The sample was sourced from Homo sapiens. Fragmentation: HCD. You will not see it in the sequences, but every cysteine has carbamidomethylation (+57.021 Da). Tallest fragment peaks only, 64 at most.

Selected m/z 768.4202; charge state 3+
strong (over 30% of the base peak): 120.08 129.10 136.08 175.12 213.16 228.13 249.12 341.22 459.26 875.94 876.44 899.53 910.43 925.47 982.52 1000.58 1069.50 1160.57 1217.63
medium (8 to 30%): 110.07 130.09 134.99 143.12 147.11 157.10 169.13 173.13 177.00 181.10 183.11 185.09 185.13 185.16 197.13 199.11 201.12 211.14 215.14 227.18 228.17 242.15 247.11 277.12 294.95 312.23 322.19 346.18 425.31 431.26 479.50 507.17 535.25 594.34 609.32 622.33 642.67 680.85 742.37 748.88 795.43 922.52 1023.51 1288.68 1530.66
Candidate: VGALLVYDIAKHLTYENVER
P(correct): 99%
Could also be: -
Precursor mass error: +2.9 ppm
Matched intensity: 36%
Order not fixed by the main ion series: V1-G2, Y7-A10, T14-E19
Peak labels: 175.12 -> y1+; 910.43 -> y7+; 1023.51 -> y8+; 1160.57 -> y9+; 1288.68 -> y10+; 875.94 -> y14++; 925.47 -> y15++; 157.10 -> b2+; 228.13 -> b3+; 341.22 -> b4+; 129.10 -> a2+; 242.15 -> int GAL; 110.07 -> immonium H; 136.08 -> immonium Y; 876.44 -> y14++ iso1